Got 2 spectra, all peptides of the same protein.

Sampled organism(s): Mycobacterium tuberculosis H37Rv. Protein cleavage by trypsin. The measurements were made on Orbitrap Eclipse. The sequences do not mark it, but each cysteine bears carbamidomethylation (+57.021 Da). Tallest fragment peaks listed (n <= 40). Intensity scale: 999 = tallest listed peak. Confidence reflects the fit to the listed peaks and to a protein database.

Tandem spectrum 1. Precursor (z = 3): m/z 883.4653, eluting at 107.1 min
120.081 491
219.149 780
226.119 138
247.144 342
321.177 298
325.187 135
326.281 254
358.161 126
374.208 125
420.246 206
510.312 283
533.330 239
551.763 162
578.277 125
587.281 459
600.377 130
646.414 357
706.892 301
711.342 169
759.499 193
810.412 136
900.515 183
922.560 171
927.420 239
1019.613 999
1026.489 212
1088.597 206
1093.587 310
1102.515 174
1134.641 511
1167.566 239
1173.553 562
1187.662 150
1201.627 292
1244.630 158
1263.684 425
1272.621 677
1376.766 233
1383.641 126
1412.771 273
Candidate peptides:
1) FVTDPERQEAVLEDPYILLVSSK (very high)
Interpreted peaks:
120.081 491 immonium F
219.149 780 a2
226.119 138 unknown
247.144 342 b2
321.177 298 y3
325.187 135 unknown
326.281 254 unknown
358.161 126 internal LED
374.208 125 internal PYI
420.246 206 y4
510.312 283 y9^2+
533.330 239 y5
551.763 162 b9^2+
578.277 125 b10-H2O^2+
587.281 459 b10^2+
600.377 130 internal PYILL
646.414 357 y6
706.892 301 unknown
711.342 169 internal PERQEA
759.499 193 y7
810.412 136 unknown
900.515 183 unknown
922.560 171 y8
927.420 239 unknown
1019.613 999 y9
1026.489 212 unknown
1088.597 206 unknown
1093.587 310 y19^2+
1102.515 174 b9
1134.641 511 y10
1167.566 239 unknown
1173.553 562 b10
1187.662 150 unknown
1201.627 292 y21^2+
1244.630 158 a11
1263.684 425 y11
1272.621 677 b11
1376.766 233 y12
1383.641 126 unknown
1412.771 273 unknown

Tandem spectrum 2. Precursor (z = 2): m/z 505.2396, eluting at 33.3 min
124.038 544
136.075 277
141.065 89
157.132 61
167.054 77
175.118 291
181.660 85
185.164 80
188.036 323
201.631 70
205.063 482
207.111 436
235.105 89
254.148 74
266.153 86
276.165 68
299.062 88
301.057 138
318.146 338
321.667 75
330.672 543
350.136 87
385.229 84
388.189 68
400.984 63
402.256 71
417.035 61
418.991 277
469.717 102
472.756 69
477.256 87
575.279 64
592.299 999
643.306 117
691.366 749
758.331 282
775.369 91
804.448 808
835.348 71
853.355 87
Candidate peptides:
1) AYDEEARR (very high)
Interpreted peaks:
124.038 544 unknown
136.075 277 immonium Y
141.065 89 unknown
157.132 61 unknown
167.054 77 unknown
175.118 291 y1
181.660 85 unknown
185.164 80 unknown
188.036 323 unknown
201.631 70 unknown
205.063 482 unknown
207.111 436 a2
235.105 89 b2
254.148 74 unknown
266.153 86 y4^2+
276.165 68 unknown
299.062 88 unknown
301.057 138 unknown
318.146 338 unknown
321.667 75 y5-H2O^2+
330.672 543 y5^2+
350.136 87 b3
385.229 84 y3-NH3
388.189 68 y6^2+
400.984 63 unknown
402.256 71 y3
417.035 61 unknown
418.991 277 unknown
469.717 102 y7^2+
472.756 69 unknown
477.256 87 unknown
575.279 64 unknown
592.299 999 unknown
643.306 117 y5-NH3
691.366 749 unknown
758.331 282 y6-NH3
775.369 91 y6
804.448 808 unknown
835.348 71 b7
853.355 87 unknown

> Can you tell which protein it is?
Chaperonin GroEL 2 (groEL2, P9WPE7).

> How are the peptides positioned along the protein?
AYDEEARR (6-13), FVTDPERQEAVLEDPYILLVSSK (202-224).

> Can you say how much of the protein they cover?
31 of the 540 residues, or 6%.